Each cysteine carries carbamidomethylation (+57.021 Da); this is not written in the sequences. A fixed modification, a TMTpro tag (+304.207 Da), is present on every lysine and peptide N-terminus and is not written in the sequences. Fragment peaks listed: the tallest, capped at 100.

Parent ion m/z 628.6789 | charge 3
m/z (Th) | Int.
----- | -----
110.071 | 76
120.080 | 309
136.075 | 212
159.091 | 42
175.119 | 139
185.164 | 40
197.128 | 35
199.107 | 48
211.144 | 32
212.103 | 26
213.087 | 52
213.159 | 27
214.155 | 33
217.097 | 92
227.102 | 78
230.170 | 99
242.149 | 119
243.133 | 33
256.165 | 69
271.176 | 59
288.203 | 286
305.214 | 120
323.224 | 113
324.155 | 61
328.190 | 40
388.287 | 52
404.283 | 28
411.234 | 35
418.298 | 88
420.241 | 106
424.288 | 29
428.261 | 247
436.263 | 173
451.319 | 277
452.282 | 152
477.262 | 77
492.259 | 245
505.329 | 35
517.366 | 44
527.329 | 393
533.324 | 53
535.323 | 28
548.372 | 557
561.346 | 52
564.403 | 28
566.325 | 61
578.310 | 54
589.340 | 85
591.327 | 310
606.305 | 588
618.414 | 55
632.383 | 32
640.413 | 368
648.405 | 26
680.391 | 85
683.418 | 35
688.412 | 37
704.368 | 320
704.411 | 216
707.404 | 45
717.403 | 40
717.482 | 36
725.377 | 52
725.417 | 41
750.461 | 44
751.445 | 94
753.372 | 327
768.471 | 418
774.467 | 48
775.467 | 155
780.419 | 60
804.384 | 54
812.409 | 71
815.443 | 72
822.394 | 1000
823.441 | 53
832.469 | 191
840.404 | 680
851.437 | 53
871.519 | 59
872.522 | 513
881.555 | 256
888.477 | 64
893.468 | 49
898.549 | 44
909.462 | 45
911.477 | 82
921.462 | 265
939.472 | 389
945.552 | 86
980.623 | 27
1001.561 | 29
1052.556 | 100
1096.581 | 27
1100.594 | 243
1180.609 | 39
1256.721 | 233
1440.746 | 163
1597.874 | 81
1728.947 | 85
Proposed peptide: DGEFSVLQLVGM(ox)LR
Estimated probability: 99%
Mods: oxidation on M12
Elemental formula: C77[13C]7H139N19[15N]2O25S
Calculated mass: 1883.0147 Da
Intensity explained: 58%
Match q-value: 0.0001
Protein: Ephrin type-A receptor 2 (Epha2, Q03145)
Measured neutral mass: 1883.015 Da
Stretches of unproven order: G11-M12
Matched peaks:
120.08	imm F
175.12	y1
185.16	VL-28 internal
213.16	VL internal
214.16	LQ-28 internal
242.15	LQ internal
271.18	y2-17
288.20	y2
305.21	cleaved tag
420.24	b1
428.26	y4-64
477.26	b2
492.26	y4
527.33	y5-64
566.33	y10^2+
578.31	a3
591.33	y5
606.31	b3
640.41	y6-64
704.41	y6
725.38	a4
753.37	b4
768.47	y7-64
812.41	a5
815.44	y7-17
822.39	b5-18
832.47	y7
840.40	b5
881.56	y8-64
911.48	a6
921.46	b6-18
939.47	b6
945.55	y8
980.62	y9-64
1052.56	b7
1180.61	b8

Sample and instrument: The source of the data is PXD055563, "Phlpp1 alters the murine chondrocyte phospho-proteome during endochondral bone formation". Organism: Mus musculus. Experimental condition: material: chondrocytes; extract: total protein (unenriched); fraction: 11. The digestion used trypsin. Measurements were performed with Orbitrap Fusion Lumos as the instrument.